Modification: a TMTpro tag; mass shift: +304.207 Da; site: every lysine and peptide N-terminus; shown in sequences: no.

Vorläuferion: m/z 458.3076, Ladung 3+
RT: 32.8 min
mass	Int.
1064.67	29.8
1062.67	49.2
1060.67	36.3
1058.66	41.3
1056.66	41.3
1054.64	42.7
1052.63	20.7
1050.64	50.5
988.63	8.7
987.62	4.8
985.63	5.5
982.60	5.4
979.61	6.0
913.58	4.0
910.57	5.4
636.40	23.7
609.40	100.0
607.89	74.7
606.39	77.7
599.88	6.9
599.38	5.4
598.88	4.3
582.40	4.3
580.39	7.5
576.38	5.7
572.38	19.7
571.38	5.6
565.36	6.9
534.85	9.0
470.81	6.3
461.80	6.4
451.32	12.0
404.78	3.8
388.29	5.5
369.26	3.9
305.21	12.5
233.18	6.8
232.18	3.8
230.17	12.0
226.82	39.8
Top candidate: no confident match
Observed mass: 1371.901 Da

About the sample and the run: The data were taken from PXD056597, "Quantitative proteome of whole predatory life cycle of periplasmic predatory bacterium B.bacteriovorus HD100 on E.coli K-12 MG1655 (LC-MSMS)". Organism of origin: Bdellovibrio bacteriovorus HD100. Sample conditions: strain: HD100 and K-12 MG1655; material: cell pellet; genotype: wild type; medium: Ca/HEPES buffer. Protease: trypsin. Measurements were performed with Orbitrap Fusion Lumos as the instrument.